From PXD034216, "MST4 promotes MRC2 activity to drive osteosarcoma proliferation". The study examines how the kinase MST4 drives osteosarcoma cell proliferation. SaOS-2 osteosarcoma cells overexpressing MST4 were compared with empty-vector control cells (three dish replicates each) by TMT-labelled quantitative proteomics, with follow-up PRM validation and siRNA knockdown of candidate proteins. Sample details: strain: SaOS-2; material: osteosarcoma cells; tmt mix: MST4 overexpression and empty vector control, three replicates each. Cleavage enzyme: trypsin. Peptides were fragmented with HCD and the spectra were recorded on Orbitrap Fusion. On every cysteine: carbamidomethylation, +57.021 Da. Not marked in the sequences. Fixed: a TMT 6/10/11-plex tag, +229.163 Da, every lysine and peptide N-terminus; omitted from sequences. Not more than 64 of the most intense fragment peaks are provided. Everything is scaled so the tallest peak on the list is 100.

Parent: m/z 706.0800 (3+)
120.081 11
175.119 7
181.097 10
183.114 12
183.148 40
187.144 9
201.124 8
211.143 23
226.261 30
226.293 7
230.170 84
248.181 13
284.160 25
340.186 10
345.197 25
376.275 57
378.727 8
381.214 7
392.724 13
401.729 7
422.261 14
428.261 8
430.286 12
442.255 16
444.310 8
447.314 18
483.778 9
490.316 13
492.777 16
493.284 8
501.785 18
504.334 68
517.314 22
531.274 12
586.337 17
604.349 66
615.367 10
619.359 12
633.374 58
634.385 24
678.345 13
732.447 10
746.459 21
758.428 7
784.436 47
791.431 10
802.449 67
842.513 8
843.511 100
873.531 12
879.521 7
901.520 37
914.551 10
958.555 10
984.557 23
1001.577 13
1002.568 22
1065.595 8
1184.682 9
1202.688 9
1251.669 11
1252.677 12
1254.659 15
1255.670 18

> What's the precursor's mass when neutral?
2115.218 Da, where the mass equals 3 times (m/z − 1.00728).

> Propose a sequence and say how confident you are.
SLSSPTVTLSAPLEGAK 0.99

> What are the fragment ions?
183.114 is internal LS-H2O | 183.148 is internal PL-CO | 201.124 is internal LS | 211.143 is internal PL | 230.170 is whole tag | 340.186 is internal PLE | 376.275 is y1 | 422.261 is y6 2+ | 430.286 is b2 | 447.314 is y2 | 492.777 is y8-NH3 2+ | 504.334 is y3 | 517.314 is b3 | 586.337 is b4-H2O | 604.349 is b4 | 615.367 is y4-H2O | 633.374 is y4 | 746.459 is y5 | 784.436 is b6-H2O | 802.449 is b6 | 843.511 is y6 | 901.520 is b7 | 914.551 is y7 | 984.557 is b8-H2O | 1001.577 is y8 | 1002.568 is b8 | 1184.682 is b10-H2O | 1202.688 is b10

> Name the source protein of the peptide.
E3 ubiquitin-protein ligase NEDD4-like (NEDD4L, Q96PU5), residues 446 to 462.